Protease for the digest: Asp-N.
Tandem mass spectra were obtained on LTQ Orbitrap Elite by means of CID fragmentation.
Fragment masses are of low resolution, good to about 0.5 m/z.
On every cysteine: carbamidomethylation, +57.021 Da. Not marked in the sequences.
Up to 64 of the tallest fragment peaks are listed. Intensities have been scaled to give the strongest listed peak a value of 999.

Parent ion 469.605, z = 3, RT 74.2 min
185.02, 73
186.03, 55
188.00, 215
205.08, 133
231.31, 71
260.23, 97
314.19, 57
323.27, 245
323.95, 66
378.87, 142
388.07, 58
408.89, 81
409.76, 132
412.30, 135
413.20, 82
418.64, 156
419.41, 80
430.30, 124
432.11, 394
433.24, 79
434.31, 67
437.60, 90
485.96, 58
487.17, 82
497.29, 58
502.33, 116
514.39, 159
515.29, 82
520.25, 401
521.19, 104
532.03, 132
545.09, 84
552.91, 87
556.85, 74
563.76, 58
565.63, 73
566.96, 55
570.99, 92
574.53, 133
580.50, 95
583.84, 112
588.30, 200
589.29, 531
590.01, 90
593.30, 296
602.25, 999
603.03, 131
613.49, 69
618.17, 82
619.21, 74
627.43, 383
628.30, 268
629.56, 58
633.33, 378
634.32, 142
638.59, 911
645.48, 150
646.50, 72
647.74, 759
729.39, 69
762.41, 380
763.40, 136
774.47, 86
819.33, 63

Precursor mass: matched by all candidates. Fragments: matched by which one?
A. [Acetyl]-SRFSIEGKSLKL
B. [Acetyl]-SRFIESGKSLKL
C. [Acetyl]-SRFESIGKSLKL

[Acetyl]-SRFSIEGKSLKL, labeled A.

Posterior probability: 99%
What each peak is: b(11)++ 638.59; b(4) 520.25; b(6) 762.41; b(5) 633.33; y(6)++ 323.27; y(5) 588.30; y(6) 645.48; b(5) M+1 634.32; b(6) M+1 763.40; b(10)++ 574.53; b(4) M+1 521.19; y(2) 260.23; y(7) 774.47; b(3) 433.24; y(6) M+1 646.50; b(7) 819.33; y(6)-H2O++ 314.19